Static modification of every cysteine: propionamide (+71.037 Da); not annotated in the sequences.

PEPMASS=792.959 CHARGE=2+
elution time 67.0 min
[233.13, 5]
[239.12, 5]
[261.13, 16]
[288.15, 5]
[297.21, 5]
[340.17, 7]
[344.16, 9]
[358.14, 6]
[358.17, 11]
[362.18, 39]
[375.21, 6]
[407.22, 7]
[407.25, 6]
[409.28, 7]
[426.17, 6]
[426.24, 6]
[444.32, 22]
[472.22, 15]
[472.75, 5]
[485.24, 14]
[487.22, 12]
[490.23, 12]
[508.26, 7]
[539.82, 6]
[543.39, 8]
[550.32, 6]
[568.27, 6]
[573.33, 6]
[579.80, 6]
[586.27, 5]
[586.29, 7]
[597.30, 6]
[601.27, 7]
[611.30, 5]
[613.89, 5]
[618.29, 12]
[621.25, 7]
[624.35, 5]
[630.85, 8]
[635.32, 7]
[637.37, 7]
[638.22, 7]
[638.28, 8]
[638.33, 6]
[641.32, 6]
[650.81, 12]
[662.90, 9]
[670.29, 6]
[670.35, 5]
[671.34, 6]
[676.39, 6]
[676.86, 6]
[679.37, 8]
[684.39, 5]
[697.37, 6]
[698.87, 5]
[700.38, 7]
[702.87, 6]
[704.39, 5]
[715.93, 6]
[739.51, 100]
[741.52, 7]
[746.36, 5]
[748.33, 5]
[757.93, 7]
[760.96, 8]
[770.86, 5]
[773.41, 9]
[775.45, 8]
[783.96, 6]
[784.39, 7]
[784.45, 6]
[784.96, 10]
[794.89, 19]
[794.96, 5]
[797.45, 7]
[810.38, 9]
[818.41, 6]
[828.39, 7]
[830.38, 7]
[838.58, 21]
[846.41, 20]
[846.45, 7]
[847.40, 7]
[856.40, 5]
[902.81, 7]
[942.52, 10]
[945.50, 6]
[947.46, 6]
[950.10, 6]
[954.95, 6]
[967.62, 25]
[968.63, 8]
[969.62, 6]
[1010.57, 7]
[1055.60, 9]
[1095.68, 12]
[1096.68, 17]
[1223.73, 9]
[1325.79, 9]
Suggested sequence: M[Oxidation]LTQQEVPVVILAK [0.99]
Elemental formula: C71H125N17O21S; Monoisotopic mass: 1583.8957 Da; Share of listed intensity explained: 44%; Backbone bonds with an ion: 8 of 13; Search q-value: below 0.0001; Species: Homo sapiens; Cleavage: one end was not made by the enzyme; Stretches of unproven order: M1-L2, P8-V9, I11-K14
Assigned peaks:
444.32	y4
543.39	y5
739.51	y7
838.58	y8
967.62	y9
1095.68	y10
1223.73	y11
662.90	y12(2+)
261.13	b2
362.18	b3
490.23	b4
618.29	b5
846.41	b7
539.82	y10-17(2+)
344.16	b3-18
472.22	b4-18
601.27	b5-17
828.39	b7-18
233.13	a2
818.41	a7
760.96	precursor-64(2+)
783.96	precursor-18(2+)
784.45	precursor-17(2+)
358.17	internal-TQQ
409.28	internal-PVVI
485.24	internal-QQEV

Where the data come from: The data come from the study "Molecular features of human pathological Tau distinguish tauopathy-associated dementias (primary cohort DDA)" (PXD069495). Sample origin: Homo sapiens. Digestion protease: trypsin. Instrument of acquisition: timsTOF Pro.